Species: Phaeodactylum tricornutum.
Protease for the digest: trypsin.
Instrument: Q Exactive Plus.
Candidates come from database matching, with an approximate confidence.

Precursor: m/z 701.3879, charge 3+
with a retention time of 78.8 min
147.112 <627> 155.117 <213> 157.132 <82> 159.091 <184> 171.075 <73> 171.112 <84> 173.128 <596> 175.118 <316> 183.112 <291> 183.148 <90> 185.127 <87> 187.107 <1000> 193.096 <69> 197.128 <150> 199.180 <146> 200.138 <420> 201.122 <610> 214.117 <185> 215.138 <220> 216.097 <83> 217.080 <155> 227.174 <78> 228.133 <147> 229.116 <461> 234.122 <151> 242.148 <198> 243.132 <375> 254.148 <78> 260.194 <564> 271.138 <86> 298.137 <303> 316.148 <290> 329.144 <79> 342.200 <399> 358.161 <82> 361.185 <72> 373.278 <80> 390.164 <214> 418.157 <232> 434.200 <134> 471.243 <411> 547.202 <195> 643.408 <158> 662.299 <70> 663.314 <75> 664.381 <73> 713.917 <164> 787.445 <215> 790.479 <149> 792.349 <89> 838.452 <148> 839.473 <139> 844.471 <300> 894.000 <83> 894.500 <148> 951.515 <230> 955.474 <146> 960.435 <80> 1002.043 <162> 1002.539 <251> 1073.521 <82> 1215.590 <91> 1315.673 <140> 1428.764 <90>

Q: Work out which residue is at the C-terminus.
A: Lysine, written K.

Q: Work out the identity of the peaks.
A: 147.11: y1, 260.19: y2, 373.28: y3, 664.38: y11^2, 713.92: y12^2, 787.45: y13^2, 844.47: y14^2, 894.00: y15^2, 951.52: y16^2, 1002.04: y17^2, 201.12: b2, 316.15: b3, 183.11: b2-H2O, 298.14: b3-H2O, 173.13: a2, 329.14: internal DVN, 358.16: internal VEE, 361.19: internal VNF, 471.24: internal VEEL, 894.50: y15^2 isotope, 1002.54: y17^2 isotope

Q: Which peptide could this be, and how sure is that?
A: VTDVNFVEELRNEIAILK
Confidence: 0.99

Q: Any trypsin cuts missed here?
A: Missed cleavage count: 1; located after R11.

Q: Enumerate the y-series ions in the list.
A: y1, y2, y3, y11, y12, y13, y14, y15, y16 and y17.

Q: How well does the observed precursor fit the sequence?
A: The m/z should be 701.3879 in theory, so the error is 0.0 ppm.

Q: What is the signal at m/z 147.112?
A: m/z 147.112: y1, the last residue (K), charge 1+.